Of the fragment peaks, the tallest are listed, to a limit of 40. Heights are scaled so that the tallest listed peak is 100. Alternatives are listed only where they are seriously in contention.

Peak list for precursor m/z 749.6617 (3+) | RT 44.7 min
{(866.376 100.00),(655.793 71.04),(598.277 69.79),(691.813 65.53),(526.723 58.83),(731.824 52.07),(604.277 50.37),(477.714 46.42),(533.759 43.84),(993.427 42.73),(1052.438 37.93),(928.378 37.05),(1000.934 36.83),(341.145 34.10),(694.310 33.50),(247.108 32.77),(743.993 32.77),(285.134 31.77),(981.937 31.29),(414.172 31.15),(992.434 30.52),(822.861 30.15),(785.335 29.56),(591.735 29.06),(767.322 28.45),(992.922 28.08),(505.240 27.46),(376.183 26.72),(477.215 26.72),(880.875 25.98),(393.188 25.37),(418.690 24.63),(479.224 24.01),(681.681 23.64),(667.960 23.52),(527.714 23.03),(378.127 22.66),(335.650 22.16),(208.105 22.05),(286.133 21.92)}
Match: FHEFHSPALEDADFDNKPM
Probability: 0.99
Also possible: -
Mods: none | Molecular formula: C101H139N25O32S | Calculated monoisotopic mass: 2245.9739 Da | Error: -4.7 ppm | Bond coverage: 11 of 18 | Specificity: one end was not made by the enzyme | Order taken from the database: F1-H2, F4-S6, P7-A8, D15-K17, P18-M19
Marked peaks:
| m/z | ion |
|---|---|
| 866.38 | y7 |
| 655.79 | b11++ |
| 598.28 | b10++ |
| 526.72 | y9++ |
| 731.82 | y13++ |
| 604.28 | y5 |
| 533.76 | b9++ |
| 1052.44 | y9 |
| 928.38 | b16-NH3++ |
| 1000.93 | b17++ |
| 247.11 | y2 |
| 743.99 | precursor-NH3+++ |
| 285.13 | b2 |
| 981.94 | y17++ |
| 414.17 | b3 |
| 992.43 | b17-NH3++ |
| 785.34 | b6 |
| 767.32 | b6-H2O |
| 505.24 | int FDNK |
| 376.18 | y6++ |
| 477.22 | b8++ |
| 393.19 | int HSPA |
| 378.13 | int DFD |

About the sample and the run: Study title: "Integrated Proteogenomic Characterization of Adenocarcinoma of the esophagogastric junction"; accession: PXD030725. In terms of species, the sample is from Homo sapiens. Tissue ground under liquid nitrogen, lysed, TCA precipitated, trypsin digested; phosphopeptides enriched by IMAC; nanoElute reversed-phase gradient, timsTOF Pro in PASEF mode. Recorded for this sample: material: esophagogastric junction tissue. Proteolysis was carried out with trypsin.